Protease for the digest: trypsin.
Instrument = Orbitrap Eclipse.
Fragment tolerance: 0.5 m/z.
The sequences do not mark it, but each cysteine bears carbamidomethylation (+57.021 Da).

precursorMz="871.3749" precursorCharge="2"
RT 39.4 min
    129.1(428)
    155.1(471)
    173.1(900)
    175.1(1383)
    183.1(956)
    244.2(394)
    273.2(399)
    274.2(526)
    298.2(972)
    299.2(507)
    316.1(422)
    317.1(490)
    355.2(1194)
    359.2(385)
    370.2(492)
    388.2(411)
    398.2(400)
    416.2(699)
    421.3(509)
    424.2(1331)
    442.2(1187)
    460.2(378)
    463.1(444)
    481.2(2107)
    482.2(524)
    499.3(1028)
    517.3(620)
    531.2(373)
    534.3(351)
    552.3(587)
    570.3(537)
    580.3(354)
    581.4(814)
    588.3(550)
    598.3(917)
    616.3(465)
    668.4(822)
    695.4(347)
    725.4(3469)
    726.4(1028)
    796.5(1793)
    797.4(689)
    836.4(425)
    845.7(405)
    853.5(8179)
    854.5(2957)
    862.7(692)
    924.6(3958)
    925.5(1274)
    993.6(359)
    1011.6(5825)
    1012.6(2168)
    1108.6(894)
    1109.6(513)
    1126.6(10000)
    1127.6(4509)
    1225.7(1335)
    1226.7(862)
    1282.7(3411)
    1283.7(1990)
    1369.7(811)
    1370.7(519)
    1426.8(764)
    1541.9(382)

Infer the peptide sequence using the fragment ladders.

The precursor m/z of 871.3749 at charge 2+ translates to a neutral mass of 1740.735 Da.

Starting from water plus a proton (19.018), the y series reads from the C-terminus:
y1 175.1: +156.1 = R
y2 274.2: +99.1 = V
y3 421.3: +147.1 = F
y4 581.4: +160.1 = C(+57.02)
y5 668.4: +87.0 = S
y6 725.4: +57.0 = G
y7 796.5: +71.1 = A
y8 853.5: +57.0 = G
y9 924.6: +71.1 = A
y10 1011.6: +87.0 = S
y11 1126.6: +115.0 = D
y12 1225.7: +99.1 = V
y13 1282.7: +57.0 = G
y14 1369.7: +87.0 = S
y15 1426.8: +57.1 = G
y16 1541.9: +115.1 = D
Whole peptide (MH+) minus the last y ion: 199.8 = possibly A + E, or L/I + S, or T + V

b series (read from the N-terminus; start 1.007, a proton):
b ion 316.1: +315.1 = possibly E + W
b ion 460.2: +144.1 = possibly G + S
b ion 517.3: +57.1 = G
b ion 616.3: +99.0 = V

Together the steps give <199.8>DGSGVDSAGAGSCFVR, with each open stretch written as its mass.

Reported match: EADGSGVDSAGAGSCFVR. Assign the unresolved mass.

EA weighs 200.080, for the gap of 199.8.
Its calculated mass is 1740.737 Da, and the precursor gives 1740.735.

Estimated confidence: 99%
Peak identities:
175.1	y1
274.2	y2
421.3	y3
581.4	y4
668.4	y5
725.4	y6
796.5	y7
853.5	y8
924.6	y9
1011.6	y10
1126.6	y11
1225.7	y12
1282.7	y13
1369.7	y14
1426.8	y15
1541.9	y16
316.1	b3
460.2	b5
517.3	b6
616.3	b7
836.4	y8-NH3
993.6	y10-H2O
1108.6	y11-H2O
183.1	b2-H2O
298.2	b3-H2O
355.2	b4-H2O
442.2	b5-H2O
499.3	b6-H2O
598.3	b7-H2O
173.1	a2
588.3	a7
862.7	precursor-H2O(2+)
726.4	y6 iso1
797.4	y7 iso1
854.5	y8 iso1
925.5	y9 iso1
1012.6	y10 iso1
1127.6	y11 iso1
1226.7	y12 iso1
1283.7	y13 iso1
1370.7	y14 iso1